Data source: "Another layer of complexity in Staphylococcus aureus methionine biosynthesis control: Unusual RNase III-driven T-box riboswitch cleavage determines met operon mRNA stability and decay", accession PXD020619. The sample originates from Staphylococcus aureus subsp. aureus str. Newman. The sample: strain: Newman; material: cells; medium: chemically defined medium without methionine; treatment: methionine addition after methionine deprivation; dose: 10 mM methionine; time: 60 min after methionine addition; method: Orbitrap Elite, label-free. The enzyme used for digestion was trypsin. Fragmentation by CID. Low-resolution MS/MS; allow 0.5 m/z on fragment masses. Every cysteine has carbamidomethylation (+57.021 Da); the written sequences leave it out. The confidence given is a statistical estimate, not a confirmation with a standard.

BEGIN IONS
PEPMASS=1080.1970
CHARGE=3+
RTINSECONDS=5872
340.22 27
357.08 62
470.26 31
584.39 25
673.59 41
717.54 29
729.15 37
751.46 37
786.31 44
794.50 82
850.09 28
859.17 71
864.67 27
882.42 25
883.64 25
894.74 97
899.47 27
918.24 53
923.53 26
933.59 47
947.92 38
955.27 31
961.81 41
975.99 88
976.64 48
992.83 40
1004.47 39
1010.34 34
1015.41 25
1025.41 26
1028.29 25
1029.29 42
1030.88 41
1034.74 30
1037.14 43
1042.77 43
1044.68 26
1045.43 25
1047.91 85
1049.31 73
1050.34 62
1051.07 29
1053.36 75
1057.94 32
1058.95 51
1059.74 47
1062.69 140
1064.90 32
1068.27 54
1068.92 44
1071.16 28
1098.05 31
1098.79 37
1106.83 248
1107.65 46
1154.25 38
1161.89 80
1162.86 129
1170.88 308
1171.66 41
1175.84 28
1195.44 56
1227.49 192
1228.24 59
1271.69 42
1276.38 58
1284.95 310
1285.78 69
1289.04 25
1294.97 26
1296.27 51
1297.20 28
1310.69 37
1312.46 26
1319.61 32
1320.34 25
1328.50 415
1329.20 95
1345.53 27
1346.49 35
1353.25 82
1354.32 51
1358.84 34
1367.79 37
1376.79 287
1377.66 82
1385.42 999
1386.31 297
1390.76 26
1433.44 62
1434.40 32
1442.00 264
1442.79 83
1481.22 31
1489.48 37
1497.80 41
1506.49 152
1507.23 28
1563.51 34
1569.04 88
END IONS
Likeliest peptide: LNEINSDIQNM(+15.99)YAENQGLLETDKTIIDK
ID confidence: 0.50
Competing matches: INEINSDIQNM(+15.99)YAENQGLLETDKTIIDK [0.50]
Observed mass: 3237.569 Da
Labelled peaks for the leading candidate: 584.39 b5; 717.54 y6; 786.31 b7; 794.50 y14^2; 882.42 b8-17; 894.74 y16^2; 899.47 b8; 933.59 y8; 975.99 y17^2 or b17^2; 1062.69 y9; 1106.83 y19^2; 1170.88 y20^2; 1227.49 y21^2; 1284.95 y22^2; 1328.50 y23^2; 1385.42 y24^2; 1442.00 y25^2; 1506.49 y26^2